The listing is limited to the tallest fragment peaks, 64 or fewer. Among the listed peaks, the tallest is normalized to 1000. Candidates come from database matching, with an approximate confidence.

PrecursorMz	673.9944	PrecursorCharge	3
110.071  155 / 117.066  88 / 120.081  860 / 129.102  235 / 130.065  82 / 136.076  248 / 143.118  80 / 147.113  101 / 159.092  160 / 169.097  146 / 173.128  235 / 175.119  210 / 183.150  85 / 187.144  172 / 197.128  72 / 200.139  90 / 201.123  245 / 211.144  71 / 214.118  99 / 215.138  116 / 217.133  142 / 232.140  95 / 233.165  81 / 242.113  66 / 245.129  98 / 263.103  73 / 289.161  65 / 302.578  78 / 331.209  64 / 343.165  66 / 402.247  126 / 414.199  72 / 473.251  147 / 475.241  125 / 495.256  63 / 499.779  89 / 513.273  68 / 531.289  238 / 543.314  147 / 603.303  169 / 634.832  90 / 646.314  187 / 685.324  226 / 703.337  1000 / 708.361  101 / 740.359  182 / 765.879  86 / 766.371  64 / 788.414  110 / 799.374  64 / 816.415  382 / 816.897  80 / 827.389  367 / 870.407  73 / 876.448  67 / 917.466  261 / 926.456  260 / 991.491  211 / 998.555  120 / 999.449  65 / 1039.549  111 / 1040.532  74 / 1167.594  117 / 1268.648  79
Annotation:
* 110.071 = imm H
* 117.066 = a1
* 120.081 = imm F
* 159.092 = imm W
* 175.119 = y1
* 214.118 = a2
* 232.140 = y2
* 242.113 = b2
* 289.161 = y3
* 414.199 = y7++
* 475.241 = y4
* 603.303 = y5
* 634.832 = y12++
* 708.361 = y13++
* 740.359 = y6
* 765.879 = y14++
* 827.389 = y7
* 926.456 = y8
* 1039.549 = y9
* 1167.594 = y11
* 1268.648 = y12
Plausible peptides: {"(cam)-SPFTDFTGAIVSHQWGGR": "moderate"}

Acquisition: Taxon: Tenebrio molitor. Sample conditions: material: ovary; time: 1 days post-eclosion. Proteolysis: trypsin. Fragmentation was carried out by HCD, with Q Exactive HF as the instrument.